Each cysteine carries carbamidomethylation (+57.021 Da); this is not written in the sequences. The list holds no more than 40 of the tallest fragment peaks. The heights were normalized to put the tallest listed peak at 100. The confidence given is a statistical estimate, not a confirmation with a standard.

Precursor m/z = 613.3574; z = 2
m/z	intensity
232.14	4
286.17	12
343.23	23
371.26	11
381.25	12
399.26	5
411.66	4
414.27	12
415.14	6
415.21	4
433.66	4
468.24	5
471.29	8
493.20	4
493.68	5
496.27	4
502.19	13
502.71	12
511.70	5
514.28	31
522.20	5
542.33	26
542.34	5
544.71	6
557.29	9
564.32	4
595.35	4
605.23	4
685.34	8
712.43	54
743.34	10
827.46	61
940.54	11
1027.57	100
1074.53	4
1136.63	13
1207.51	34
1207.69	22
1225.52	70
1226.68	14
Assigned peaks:
* 1027.57 = y11
* 827.46 = y9
* 712.43 = y8
* 514.28 = b5
* 542.33 = y6
* 343.23 = y3
* 381.25 = b4-H2O
* 286.17 = b3
* 414.27 = y4
* 940.54 = y10
* 471.29 = y5
* 399.26 = b4
* 496.27 = b5-H2O
* 595.35 = b6-H2O
Match: VVSLDVAAGAPVK 0.99
Calculated mass: 1224.7078 Da
Intensity explained: 56%
Cleavages seen: 8 of 12
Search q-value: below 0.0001

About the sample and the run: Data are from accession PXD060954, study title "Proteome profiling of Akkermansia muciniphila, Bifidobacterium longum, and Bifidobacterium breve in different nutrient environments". In terms of species, the sample is from Akkermansia muciniphila ATCC BAA-835. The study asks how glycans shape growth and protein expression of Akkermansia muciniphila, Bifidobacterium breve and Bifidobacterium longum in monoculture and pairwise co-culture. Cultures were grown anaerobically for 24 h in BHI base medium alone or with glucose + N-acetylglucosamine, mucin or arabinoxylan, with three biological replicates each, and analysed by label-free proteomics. Cell pellets lysed in 8 M urea, reduced, FASP alkylation and trypsin digestion, C18 ZipTip desalting; nanoElute C18 (25 cm Aurora) separation on a timsTOF Pro in positive DDA-PASEF mode; spectral counting (NSAF) quantification. Recorded for this sample: strain: ATCC BAA-835; treatment: monoculture; medium: BHI base medium; material: cell pellet; time: 24 h. For digestion, trypsin was used. Run on timsTOF Pro.